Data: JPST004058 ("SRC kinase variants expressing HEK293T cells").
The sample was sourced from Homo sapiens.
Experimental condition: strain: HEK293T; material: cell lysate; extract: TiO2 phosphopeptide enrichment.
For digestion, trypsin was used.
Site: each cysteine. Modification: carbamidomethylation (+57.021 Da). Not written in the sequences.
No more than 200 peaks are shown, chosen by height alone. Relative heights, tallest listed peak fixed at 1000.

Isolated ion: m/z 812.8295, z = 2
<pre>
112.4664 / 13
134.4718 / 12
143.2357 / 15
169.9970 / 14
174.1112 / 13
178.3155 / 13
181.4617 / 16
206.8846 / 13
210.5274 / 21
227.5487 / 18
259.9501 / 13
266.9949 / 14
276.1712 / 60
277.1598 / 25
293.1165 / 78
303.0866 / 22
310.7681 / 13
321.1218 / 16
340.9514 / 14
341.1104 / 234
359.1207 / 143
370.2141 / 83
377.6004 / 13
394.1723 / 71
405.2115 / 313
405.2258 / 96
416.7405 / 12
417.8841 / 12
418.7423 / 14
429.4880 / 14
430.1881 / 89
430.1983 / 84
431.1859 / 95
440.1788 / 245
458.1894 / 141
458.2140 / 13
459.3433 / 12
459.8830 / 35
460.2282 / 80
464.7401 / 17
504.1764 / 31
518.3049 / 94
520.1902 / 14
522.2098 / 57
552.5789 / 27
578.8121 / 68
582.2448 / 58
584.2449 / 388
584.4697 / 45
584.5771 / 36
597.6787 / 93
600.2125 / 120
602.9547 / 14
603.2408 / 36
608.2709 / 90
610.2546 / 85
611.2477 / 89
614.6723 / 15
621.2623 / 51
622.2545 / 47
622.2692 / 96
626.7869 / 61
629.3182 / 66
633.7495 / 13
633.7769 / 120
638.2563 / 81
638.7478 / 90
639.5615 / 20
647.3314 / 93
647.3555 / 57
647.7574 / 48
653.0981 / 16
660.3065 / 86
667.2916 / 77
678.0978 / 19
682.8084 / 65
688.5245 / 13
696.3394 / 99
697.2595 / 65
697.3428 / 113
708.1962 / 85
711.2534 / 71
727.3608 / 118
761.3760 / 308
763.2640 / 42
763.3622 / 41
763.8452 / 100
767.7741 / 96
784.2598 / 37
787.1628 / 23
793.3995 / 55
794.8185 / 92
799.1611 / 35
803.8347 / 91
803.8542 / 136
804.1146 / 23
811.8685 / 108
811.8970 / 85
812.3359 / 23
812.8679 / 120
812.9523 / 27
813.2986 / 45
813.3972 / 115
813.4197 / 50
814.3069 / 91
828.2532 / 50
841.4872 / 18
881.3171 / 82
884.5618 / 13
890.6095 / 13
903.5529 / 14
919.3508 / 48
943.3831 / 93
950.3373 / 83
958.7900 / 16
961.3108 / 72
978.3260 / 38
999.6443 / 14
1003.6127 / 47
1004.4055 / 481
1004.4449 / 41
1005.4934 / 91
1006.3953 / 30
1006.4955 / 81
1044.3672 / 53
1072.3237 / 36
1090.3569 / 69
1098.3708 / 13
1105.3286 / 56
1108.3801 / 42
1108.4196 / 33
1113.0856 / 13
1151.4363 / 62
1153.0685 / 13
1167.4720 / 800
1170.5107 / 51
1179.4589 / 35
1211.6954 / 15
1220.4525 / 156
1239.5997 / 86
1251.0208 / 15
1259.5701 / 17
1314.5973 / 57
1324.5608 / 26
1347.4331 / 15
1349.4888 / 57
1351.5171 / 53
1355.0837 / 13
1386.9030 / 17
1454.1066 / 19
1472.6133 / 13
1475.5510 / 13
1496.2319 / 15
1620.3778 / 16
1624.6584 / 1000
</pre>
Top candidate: EGDGVYY[+79.9663]NELETR
Confidence: 99%
Modifications: phosphorylation on Y7
Monoisotopic mass: 1623.6454 Da
Intensity explained: 46%
Bonds covered: 7 of 12
Protein match: RNA polymerase II-associated factor 1 homolog (PAF1, Q8N7H5)
Species: Homo sapiens
Stretches of unproven order: E1-G4, E9-L10, T12-R13
Peak annotations:
y2: 276.1712
y3: 405.2115
y5: 647.3314
y6: 761.3760
y7: 1004.4055
y8: 1167.4720
y8 2+: 584.2449
y9 2+: 633.7769
b4: 359.1207
b5: 458.1894
b6: 621.2623
b8: 978.3260
b10: 1220.4525
b11: 1349.4888
y5-H2O: 629.3182
b4-H2O: 341.1104
b5-H2O: 440.1788
b6-H2O: 603.2408
b8-NH3: 961.3108
b9-NH3: 1090.3569
a8: 950.3373
prec-H3PO4 2+: 763.8452
prec-H2O 2+: 803.8347
prec: 1624.6584